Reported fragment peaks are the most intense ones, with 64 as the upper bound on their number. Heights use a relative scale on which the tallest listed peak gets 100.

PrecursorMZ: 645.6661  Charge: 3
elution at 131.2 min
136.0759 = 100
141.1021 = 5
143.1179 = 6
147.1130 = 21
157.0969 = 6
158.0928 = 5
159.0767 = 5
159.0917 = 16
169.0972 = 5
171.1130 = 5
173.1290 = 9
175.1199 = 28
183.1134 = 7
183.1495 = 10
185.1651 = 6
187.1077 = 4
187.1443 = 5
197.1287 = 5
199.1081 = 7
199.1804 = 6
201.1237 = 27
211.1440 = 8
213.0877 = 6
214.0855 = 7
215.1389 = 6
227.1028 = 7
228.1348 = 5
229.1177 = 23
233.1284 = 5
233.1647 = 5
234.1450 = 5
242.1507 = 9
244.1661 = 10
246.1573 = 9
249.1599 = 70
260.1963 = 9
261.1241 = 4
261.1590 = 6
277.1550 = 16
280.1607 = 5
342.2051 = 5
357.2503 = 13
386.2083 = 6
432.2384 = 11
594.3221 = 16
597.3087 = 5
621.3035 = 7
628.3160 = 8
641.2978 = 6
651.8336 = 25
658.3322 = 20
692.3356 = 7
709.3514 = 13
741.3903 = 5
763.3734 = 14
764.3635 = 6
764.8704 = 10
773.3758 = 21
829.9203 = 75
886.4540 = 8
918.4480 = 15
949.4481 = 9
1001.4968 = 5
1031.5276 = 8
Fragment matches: imm. Y 136.0759, y13^2+ 829.9203, a2 249.1599, y1 175.1199, y10^2+ 651.8336, y12^2+ 773.3758, y5 658.3322, b2 277.1550, y9^2+ 594.3221, imm. W 159.0917, y7 918.4480, y11^2+ 709.3514, y3 432.2384, y12-17^2+ 764.8704, internal LP-28 183.1495, y2 246.1573, internal LQ 242.1507, y14^2+ 886.4540, y8 1031.5276, internal LP 211.1440, internal PE-28 199.1081, internal PE 227.1028, y5-17 641.2978, y12-18^2+ 764.3635, y1-17 158.0928, internal PY-28 233.1284, internal PY 261.1241
Sequence: YILQDDRLPYPEWAR [99%]
Chemical formula: C90H131N23O25
Calculated mass: 1933.9686 Da
Precursor mass error: +4.0 ppm
Matched intensity: 64%
Cleavages seen: 12 of 14
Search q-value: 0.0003
Protein: ACid Phosphatase family (acp-5, Q19390)
Protein's organism: Caenorhabditis elegans
Precursor neutral mass: 1933.976 Da
Stretches of unproven order: P9-Y10, P11-E12

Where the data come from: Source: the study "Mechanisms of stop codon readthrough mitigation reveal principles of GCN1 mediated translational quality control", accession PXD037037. Species in the dataset: Caenorhabditis elegans and Homo sapiens. Enzymatic digestion was performed using trypsin. Which instrument and fragmentation? Q Exactive HF and HCD.